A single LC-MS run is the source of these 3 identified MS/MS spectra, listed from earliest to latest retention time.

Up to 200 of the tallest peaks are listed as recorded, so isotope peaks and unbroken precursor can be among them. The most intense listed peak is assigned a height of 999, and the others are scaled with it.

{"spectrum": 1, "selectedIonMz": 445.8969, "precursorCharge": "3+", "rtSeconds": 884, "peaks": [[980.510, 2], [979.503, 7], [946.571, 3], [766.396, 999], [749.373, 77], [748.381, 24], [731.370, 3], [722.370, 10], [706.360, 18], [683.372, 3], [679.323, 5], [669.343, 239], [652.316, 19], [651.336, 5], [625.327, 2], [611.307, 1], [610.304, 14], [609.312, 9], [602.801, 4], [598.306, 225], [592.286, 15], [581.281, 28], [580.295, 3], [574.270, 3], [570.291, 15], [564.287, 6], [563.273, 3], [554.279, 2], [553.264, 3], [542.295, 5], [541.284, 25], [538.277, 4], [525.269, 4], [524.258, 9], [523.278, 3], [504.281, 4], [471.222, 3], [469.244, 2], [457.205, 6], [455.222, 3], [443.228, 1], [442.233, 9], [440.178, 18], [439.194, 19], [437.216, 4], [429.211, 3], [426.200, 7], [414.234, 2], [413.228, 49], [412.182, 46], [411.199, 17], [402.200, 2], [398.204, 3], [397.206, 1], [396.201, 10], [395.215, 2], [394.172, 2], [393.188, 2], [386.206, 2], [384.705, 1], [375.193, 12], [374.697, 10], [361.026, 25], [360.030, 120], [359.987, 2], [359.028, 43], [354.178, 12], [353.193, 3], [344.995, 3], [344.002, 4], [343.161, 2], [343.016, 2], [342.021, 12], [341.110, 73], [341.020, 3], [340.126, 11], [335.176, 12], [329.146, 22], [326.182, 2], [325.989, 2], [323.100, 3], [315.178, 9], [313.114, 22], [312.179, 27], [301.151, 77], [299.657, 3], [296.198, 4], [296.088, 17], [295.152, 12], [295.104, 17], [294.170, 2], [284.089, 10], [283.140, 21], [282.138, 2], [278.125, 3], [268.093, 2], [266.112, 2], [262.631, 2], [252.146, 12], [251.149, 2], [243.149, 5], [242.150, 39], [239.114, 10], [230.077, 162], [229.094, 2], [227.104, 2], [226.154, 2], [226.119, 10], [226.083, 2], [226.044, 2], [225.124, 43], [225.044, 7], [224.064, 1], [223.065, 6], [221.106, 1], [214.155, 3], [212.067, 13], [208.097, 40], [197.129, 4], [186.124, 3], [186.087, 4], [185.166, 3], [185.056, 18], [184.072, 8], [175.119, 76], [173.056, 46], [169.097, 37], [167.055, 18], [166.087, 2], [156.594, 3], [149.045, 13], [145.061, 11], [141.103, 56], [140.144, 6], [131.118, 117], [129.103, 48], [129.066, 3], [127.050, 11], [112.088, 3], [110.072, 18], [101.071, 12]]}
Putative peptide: LQN(deam)GGVPAGQTHR - 0.95
Modifications: deamidation on N3; Formula: C55H90N20O19; Calculated mass: 1334.6691 Da; Intensity explained: 69%
Fragment assignments:
m/z 101.071: immonium Q
m/z 110.072: immonium H
m/z 112.088: immonium R-NH3
m/z 129.066: internal AG
m/z 141.103: internal PA-CO
m/z 145.061: internal N(deam)G-CO
m/z 156.594: y2^2
m/z 169.097: internal PA
m/z 173.056: internal N(deam)G
m/z 175.119: y1
m/z 186.087: internal GQ
m/z 197.129: internal VP
m/z 214.155: a2
m/z 221.106: internal TH-H2O
m/z 225.124: b2-NH3
m/z 226.119: internal PAG
m/z 230.077: internal N(deam)GG
m/z 239.114: internal TH
m/z 242.150: b2
m/z 262.631: y4-NH3^2
m/z 294.170: y2-H2O
m/z 295.152: y2-NH3
m/z 299.657: y5^2
m/z 312.179: y2
m/z 329.146: internal N(deam)GGV
m/z 335.176: y6^2
m/z 354.178: internal PAGQ
m/z 374.697: y7-H2O^2
m/z 395.215: y3-H2O
m/z 396.201: y3-NH3
m/z 397.206: y3-NH3 M+1
m/z 413.228: y3
m/z 414.234: y3 M+1
m/z 443.228: a5
m/z 455.222: internal PAGQT
m/z 471.222: b5
m/z 523.278: y4-H2O
m/z 524.258: y4-NH3
m/z 541.284: y4
m/z 542.295: a6
m/z 553.264: b6-NH3
m/z 570.291: b6
m/z 580.295: y5-H2O
m/z 581.281: b12^2
m/z 592.286: internal PAGQTH
m/z 598.306: y5
m/z 602.801: y12-H2O^2
m/z 651.336: y6-H2O
m/z 652.316: y6-NH3
m/z 669.343: y6
m/z 748.381: y7-H2O
m/z 749.373: y7-NH3
m/z 766.396: y7
m/z 979.503: y10
m/z 980.510: y10 M+1

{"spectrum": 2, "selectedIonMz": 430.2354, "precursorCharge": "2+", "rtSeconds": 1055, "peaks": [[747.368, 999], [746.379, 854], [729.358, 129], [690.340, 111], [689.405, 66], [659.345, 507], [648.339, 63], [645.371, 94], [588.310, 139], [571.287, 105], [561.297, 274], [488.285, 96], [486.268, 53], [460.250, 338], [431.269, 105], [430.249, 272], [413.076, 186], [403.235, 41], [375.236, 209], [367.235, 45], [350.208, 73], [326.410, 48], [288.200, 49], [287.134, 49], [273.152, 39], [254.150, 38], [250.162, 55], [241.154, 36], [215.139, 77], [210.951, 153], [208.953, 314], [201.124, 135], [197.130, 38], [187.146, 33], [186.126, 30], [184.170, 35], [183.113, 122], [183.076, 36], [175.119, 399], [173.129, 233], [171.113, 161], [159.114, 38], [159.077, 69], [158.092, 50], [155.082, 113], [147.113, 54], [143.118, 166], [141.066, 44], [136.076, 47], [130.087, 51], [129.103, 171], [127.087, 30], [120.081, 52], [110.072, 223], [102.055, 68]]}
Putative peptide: ISAQGLDR - 0.98
Modifications: none; Formula: C35H62N12O13; Calculated mass: 858.4559 Da; Intensity explained: 45%; Protein: Eukaryotic translation initiation factor 5B (ACA1_322560, L8HB34)
Fragment assignments:
m/z 141.066: internal SA-H2O
m/z 143.118: internal GL-CO
m/z 158.092: y1-NH3
m/z 159.077: internal SA
m/z 171.113: internal GL
m/z 173.129: a2
m/z 175.119: y1
m/z 183.113: b2-H2O
m/z 201.124: b2
m/z 254.150: b3-H2O
m/z 287.134: internal SAQ
m/z 403.235: y3
m/z 460.250: y4
m/z 571.287: y5-NH3
m/z 588.310: y5
m/z 659.345: y6
m/z 729.358: y7-NH3
m/z 746.379: y7

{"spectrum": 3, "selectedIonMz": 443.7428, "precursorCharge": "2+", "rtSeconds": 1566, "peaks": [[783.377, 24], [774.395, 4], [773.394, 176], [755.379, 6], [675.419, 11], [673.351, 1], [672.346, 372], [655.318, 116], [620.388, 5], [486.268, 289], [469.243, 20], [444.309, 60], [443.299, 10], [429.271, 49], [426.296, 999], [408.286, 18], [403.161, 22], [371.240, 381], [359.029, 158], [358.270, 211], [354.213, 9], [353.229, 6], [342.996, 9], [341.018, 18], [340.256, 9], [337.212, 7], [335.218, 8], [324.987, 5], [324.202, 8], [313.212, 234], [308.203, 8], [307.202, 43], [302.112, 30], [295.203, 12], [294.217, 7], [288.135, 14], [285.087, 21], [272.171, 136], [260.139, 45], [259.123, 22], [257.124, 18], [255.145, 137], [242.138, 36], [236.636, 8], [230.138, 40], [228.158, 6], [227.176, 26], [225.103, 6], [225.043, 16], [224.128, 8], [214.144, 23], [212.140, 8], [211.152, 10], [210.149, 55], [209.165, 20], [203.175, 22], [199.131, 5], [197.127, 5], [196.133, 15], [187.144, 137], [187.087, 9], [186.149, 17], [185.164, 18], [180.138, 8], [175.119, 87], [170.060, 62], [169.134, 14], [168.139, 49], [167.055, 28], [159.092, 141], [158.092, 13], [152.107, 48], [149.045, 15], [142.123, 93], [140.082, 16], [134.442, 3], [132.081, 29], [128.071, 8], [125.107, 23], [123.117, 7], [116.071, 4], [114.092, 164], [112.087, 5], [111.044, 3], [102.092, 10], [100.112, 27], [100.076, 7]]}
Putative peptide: LTWDVPR - 0.99
Modifications: none; Formula: C41H63N11O11; Calculated mass: 885.4709 Da; Intensity explained: 42%; Protein: Zinc finger protein (ACA1_174790, L8HHX8)
Fragment assignments:
m/z 112.087: immonium R-NH3
m/z 158.092: y1-NH3
m/z 159.092: immonium W
m/z 175.119: y1
m/z 187.144: a2
m/z 197.127: b2-H2O
m/z 255.145: y2-NH3
m/z 260.139: internal TW-CO
m/z 272.171: y2
m/z 288.135: internal TW
m/z 302.112: internal WD
m/z 353.229: y3-H2O
m/z 354.213: y3-NH3
m/z 371.240: y3
m/z 403.161: internal TWD
m/z 469.243: y4-NH3
m/z 486.268: y4
m/z 655.318: y5-NH3
m/z 672.346: y5
m/z 673.351: y5 M+1
m/z 755.379: y6-H2O
m/z 773.394: y6
m/z 774.395: y6 M+1

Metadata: The sample under study is from Acanthamoeba castellanii str. Neff. Sample details: strain: Neff; material: purified mature cyst walls. Proteins were digested with trypsin.